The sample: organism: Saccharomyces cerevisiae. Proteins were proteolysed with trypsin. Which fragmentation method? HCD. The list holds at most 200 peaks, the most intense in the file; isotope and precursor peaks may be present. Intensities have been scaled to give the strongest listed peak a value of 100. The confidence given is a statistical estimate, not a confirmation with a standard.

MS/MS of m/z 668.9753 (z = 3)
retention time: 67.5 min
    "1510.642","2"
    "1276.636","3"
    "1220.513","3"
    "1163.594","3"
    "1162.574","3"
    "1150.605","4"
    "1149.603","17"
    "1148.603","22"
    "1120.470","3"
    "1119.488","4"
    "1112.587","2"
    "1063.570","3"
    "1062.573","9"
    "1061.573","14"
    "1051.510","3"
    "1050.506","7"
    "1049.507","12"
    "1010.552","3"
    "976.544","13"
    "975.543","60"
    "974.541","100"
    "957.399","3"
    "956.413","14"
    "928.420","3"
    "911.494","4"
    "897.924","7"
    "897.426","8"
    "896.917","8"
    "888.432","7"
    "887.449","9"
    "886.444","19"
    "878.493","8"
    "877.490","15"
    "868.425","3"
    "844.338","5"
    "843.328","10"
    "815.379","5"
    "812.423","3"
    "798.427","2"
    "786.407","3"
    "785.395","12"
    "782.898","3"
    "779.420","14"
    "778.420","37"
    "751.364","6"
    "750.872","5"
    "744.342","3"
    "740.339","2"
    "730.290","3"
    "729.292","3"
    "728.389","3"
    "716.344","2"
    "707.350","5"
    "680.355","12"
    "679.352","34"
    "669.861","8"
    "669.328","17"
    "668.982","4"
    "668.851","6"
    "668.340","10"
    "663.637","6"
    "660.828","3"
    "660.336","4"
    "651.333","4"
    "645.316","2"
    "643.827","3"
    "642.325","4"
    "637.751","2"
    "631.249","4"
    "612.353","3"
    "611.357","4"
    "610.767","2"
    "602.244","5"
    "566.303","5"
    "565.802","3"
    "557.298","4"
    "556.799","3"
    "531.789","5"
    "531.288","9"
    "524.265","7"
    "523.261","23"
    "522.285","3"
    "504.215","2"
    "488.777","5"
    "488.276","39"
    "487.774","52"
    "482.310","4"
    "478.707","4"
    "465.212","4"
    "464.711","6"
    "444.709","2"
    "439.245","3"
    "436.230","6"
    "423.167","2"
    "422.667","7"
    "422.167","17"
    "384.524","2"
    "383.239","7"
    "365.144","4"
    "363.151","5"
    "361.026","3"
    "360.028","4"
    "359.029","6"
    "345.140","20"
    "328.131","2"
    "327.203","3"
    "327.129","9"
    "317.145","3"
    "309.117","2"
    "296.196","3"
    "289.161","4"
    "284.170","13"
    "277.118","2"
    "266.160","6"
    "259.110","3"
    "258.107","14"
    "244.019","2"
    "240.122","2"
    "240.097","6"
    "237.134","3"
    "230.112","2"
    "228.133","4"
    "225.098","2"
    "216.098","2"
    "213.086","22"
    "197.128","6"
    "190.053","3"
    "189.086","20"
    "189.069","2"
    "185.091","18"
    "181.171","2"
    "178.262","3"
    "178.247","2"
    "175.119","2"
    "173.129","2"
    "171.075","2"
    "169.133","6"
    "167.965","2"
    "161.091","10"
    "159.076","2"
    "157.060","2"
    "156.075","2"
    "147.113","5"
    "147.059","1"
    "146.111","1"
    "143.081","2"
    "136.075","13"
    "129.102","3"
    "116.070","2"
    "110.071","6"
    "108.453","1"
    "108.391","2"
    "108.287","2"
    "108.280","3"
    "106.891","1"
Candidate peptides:
1. [+26.0157]-ADYESHNLYTC[+71.0371]EVVHK (35%)
Precursor neutral mass: 2003.904 Da
Interpreted peaks:
147.113,y1
284.170,y2
383.239,y3
482.310,y4
611.357,y5
785.395,y6
886.444,y7
1049.507,y8
1162.574,y9
1276.636,y10
707.350,y11^2
750.872,y12^2
815.379,y13^2
896.917,y14^2
213.086,b2
729.292,b6
365.144,b6^2
843.328,b7
422.167,b7^2
956.413,b8
478.707,b8^2
1119.488,b9
1220.513,b10
610.767,b10^2
129.102,y1-18
266.160,y2-18
868.425,y7-18
602.244,b10-17^2
185.091,a2
928.420,a8
504.215,internal TC[+71.0371]EV
110.071,immonium H
136.075,immonium Y
422.667,b7^2 iso1
423.167,b7^2 iso2
844.338,b7 iso1
887.449,y7 iso1
897.426,y14^2 iso1
897.924,y14^2 iso2
1050.506,y8 iso1
1051.510,y8 iso2